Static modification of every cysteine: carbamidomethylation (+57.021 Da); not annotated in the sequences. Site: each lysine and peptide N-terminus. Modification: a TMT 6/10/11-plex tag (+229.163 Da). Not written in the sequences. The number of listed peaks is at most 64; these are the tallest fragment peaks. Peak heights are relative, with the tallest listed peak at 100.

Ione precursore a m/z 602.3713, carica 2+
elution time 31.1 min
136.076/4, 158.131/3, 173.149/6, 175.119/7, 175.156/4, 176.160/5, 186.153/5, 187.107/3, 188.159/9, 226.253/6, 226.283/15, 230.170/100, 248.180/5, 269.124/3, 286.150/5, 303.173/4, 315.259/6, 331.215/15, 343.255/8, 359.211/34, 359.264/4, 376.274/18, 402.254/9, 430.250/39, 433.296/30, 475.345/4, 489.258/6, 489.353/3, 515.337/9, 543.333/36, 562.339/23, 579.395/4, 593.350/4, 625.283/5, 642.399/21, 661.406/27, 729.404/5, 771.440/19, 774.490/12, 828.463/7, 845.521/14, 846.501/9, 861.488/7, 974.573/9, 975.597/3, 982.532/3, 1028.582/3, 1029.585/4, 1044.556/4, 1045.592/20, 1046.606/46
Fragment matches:
  376.274 y1 +K
  433.296 y2 +G
  562.339 y3 +E
  661.406 y4 +V
  774.490 y5 +I
  845.521 y6 +A
  359.211 b1 +E
  430.250 b2 +A
  543.333 b3 +I
  642.399 b4 +V
  771.440 b5 +E
  828.463 b6 +G
  331.215 a1
  402.254 a2
  515.337 a3
  230.170 tag ion
Leading candidate: EAIVEGK
Probability: 99%
Mods: only the fixed ones
Formula: C48[13C]8H96N10[15N]2O16
Precursor error: +0.3 ppm
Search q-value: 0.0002
From protein: Dedicator of cytokinesis protein 1 (DOCK1, Q14185)
Protein positions: 69-75
Taxon: Homo sapiens
Neutral mass: 1202.728 Da

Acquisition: The sample material stems from Homo sapiens. The sample: strain: SaOS-2; material: osteosarcoma cells; tmt mix: MST4 overexpression and empty vector control, three replicates each. The digestion used trypsin. MS2 spectra: HCD, acquired on Orbitrap Fusion.